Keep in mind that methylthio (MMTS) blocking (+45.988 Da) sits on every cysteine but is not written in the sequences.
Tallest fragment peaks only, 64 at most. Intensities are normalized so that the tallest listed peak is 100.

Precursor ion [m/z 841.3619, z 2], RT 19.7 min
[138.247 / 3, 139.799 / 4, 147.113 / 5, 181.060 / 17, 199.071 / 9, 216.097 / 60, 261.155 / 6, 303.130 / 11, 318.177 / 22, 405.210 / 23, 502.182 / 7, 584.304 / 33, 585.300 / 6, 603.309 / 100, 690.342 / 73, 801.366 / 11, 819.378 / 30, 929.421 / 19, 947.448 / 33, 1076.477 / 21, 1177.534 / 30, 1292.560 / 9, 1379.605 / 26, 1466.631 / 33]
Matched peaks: 147.113 [y(1) +K], 261.155 [y(3) +GG], 318.177 [y(4) +G], 405.210 [y(5) +S], 603.309 [y(7) +PT], 690.342 [y(8) +S], 819.378 [y(9) +Q(+0.98)], 947.448 [y(10) +Q], 1076.477 [y(11) +E], 1177.534 [y(12) +T], 1292.560 [y(13) +D], 1379.605 [y(14) +S], 1466.631 [y(15) +S], 216.097 [b(2) +SQ], 303.130 [b(3) +S], 585.300 [y(7)-H2O], 801.366 [y(9)-H2O], 199.071 [b(2)-NH3]
Peptide matches:
1. SQSSDTEQQ(+0.98)SPTSGGGK | probable
2. SQSSDTEQ(+0.98)QSPTSGGGK | outside chance
Mods: deamidation on Q9
Chemical formula: C64H104N20O33
Calculated monoisotopic mass: 1680.7075 Da
Error: +1.1 ppm
Share of listed intensity explained: 86%
Backbone bonds with an ion: 13 of 16
Protein match: Eukaryotic translation initiation factor 4B (EIF4B, P23588)
Residues: 495-511
Observed mass: 1680.709 Da
Residues whose order the peaks leave open: S1-Q2, P11-T12

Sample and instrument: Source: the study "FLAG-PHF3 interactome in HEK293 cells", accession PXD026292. The sample originates from Homo sapiens. Protease for the digest: trypsin. Fragmentation was carried out by HCD, with Q Exactive as the instrument.